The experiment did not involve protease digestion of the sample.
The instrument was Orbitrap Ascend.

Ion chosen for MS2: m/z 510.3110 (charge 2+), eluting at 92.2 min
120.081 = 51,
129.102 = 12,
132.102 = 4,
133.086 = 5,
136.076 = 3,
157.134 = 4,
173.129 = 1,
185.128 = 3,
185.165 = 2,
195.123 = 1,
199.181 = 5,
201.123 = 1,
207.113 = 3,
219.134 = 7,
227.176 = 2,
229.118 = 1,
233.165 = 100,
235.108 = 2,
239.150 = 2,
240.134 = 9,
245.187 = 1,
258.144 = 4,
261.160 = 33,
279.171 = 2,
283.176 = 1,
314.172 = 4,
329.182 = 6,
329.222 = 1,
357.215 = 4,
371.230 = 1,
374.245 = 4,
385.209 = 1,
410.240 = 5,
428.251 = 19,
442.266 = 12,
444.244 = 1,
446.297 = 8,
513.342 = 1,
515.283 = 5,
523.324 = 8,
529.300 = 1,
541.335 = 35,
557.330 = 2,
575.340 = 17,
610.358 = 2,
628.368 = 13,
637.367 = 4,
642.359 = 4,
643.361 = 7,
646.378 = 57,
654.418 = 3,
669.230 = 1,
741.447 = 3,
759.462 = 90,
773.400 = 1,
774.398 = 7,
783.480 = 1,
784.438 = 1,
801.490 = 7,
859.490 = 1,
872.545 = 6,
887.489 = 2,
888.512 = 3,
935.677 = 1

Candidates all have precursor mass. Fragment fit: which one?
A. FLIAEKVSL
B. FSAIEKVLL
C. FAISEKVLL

A
How many b and y ions match? 11 for A, 5 for B and 4 for C.

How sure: very strong, 99%
Peak assignments: {"132.102": "y(1) +L", "219.134": "y(2) +S", "446.297": "y(4) +KV", "575.340": "y(5) +E", "646.378": "y(6) +A", "759.462": "y(7) +I", "872.545": "y(8) +L", "261.160": "b(2) +FL", "374.245": "b(3) +I", "801.490": "b(7)", "888.512": "b(8) +S", "201.123": "y(2)-18", "557.330": "y(5)-18", "279.171": "y(5)-18(2+)", "628.368": "y(6)-18", "741.447": "y(7)-18", "371.230": "y(7)-18(2+)", "783.480": "b(7)-18", "233.165": "a(2)", "157.134": "int IA-28", "185.128": "int IA", "199.181": "int LI-28", "227.176": "int LI", "240.134": "int EK-18", "258.144": "int EK", "314.172": "int IAE", "329.182": "int AEK", "357.215": "int EKV", "428.251": "int AEKV", "442.266": "int IAEK", "444.244": "int EKVS", "120.081": "immonium F"}